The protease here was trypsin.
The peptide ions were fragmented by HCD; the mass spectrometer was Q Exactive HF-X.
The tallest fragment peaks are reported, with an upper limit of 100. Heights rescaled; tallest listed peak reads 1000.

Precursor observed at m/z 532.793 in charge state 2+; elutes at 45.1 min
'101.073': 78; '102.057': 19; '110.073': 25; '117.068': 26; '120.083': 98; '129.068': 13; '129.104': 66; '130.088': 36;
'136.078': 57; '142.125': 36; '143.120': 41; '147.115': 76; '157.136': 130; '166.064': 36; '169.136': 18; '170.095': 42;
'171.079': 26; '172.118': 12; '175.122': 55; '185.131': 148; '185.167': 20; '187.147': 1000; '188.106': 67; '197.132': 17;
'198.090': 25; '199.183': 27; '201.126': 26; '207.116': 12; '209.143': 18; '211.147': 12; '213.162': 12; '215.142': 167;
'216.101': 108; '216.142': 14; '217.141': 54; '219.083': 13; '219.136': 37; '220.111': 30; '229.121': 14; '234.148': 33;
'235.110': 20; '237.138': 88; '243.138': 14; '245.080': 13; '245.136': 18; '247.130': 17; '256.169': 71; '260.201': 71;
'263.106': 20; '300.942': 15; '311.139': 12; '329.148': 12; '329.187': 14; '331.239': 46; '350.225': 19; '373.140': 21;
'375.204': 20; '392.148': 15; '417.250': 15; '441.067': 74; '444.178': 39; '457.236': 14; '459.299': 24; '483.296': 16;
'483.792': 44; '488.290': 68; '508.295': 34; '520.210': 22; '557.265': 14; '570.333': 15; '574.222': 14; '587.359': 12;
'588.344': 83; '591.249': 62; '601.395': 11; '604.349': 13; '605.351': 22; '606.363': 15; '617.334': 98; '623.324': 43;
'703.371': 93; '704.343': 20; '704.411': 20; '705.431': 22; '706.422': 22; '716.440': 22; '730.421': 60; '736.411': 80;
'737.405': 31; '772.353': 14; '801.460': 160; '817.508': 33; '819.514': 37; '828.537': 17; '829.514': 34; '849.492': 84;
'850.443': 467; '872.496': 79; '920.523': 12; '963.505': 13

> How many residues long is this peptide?
Number of residues: 9.

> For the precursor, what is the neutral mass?
In daltons, 1063.571, from (m/z − 1.00728) × 2.

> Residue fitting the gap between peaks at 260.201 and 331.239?
The spacing comes out at 71.038. That corresponds to alanine (A), residue mass 71.037.

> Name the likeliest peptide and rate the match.
- TIFDEQALK | very strong, 99%

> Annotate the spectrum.
101.073	imm(Q)
102.057	imm(E)
120.083	imm(F)
129.104	y1-H2O
130.088	y1-NH3
147.115	y1
157.136	int(AL-CO)
185.131	int(AL)
187.147	a2
197.132	b2-H2O
215.142	b2
235.110	int(FD-CO)
245.080	int(DE)
260.201	y2
263.106	int(FD)
311.139	int(EQA-H2O)
329.148	int(EQA)
331.239	y3
373.140	int(DEQ)
392.148	int(FDE)
444.178	int(DEQA)
459.299	y4
520.210	int(FDEQ)
570.333	y5-H2O
588.344	y5
703.371	y6
850.443	y7

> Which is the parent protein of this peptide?
Chromosome partitioning protein ParB (parB, A0A1D2LMS2, Brochothrix thermosphacta), residues 41 to 49.

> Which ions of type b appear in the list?
b2.

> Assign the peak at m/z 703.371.
That's y6 at m/z 703.371, in other words the last 6 residues (DEQALK), charge 1+.

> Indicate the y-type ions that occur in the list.
y1, y2, y3, y4, y5, y6 and y7.